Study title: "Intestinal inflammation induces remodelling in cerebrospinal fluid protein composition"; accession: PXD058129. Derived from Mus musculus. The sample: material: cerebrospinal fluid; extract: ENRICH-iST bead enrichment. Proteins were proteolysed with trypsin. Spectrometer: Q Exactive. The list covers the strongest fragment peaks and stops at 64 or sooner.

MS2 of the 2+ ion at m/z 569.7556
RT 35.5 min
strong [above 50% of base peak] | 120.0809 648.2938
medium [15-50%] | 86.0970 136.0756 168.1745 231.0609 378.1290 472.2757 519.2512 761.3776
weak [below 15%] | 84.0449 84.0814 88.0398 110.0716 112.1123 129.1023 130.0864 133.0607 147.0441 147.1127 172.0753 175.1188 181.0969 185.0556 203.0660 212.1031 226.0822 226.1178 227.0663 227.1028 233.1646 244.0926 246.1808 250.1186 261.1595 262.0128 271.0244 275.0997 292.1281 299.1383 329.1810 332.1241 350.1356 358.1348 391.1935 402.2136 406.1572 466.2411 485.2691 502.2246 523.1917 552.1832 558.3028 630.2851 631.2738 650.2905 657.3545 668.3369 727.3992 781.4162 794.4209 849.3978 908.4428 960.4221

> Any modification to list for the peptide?
No, there is none to report.

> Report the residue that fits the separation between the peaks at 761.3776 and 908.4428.
The spacing of 147.0652 matches phenylalanine (F), whose residue mass is 147.0684.

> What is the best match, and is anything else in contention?
#1 DDFLEQSER (99%)

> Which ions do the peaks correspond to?
imm(E-H2O)	84.0449
imm(L/I)	86.0970
a1	88.0398
imm(F)	120.0809
y1	175.1188
a2	203.0660
b2	231.0609
int. FL-CO	233.1646
int. FL	261.1595
a3	350.1356
b3	378.1290
y3	391.1935
y4-NH3	502.2246
y4	519.2512
y5-H2O	630.2851
y5-NH3	631.2738
y5	648.2938
y6	761.3776
y7	908.4428

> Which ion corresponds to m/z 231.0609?
The m/z 231.0609 peak is b2, meaning the first 2 residues (DD), charge 1+.

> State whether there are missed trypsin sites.
No.

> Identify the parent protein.
Alpha-2-antiplasmin (Serpinf2, Q61247), residues 176 to 184.